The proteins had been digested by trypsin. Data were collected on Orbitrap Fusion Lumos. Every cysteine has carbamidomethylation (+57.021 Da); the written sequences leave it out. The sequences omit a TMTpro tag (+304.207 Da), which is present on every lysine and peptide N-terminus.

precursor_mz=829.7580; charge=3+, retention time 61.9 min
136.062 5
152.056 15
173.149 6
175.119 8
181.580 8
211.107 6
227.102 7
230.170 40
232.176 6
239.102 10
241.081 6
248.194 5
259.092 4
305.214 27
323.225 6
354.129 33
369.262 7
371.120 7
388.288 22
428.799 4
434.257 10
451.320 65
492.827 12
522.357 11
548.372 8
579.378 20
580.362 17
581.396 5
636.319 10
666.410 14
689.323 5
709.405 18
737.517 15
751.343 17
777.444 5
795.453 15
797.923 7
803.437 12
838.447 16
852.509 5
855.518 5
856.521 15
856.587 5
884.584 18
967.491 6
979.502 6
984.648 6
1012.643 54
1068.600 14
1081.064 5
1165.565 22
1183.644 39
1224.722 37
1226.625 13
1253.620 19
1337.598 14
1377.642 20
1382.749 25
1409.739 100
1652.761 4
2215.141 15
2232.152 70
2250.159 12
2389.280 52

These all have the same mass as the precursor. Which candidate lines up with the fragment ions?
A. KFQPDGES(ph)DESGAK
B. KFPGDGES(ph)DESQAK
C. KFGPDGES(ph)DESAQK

Choose A, KFQPDGES(ph)DESGAK.

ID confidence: confident, 99%
Ion assignments: whole tag (305.21) | b(1)++ (369.26) | y(1) (451.32) | y(2) (522.36) | y(3) (579.38) | y(4) (666.41) | y(11)-H3PO4++ (689.32) | b(1) (737.52) | y(5)-H2O (777.44) | y(5) (795.45) | b(9)-H3PO4++ (797.92) | a(2) (856.59) | b(2) (884.58) | y(7)-H3PO4 (979.50) | a(3) (984.65) | b(3) (1012.64) | y(9)-H3PO4 (1165.57) | b(5) (1224.72) | y(11)-H3PO4 (1377.64) | y(13)-H3PO4 (1652.76)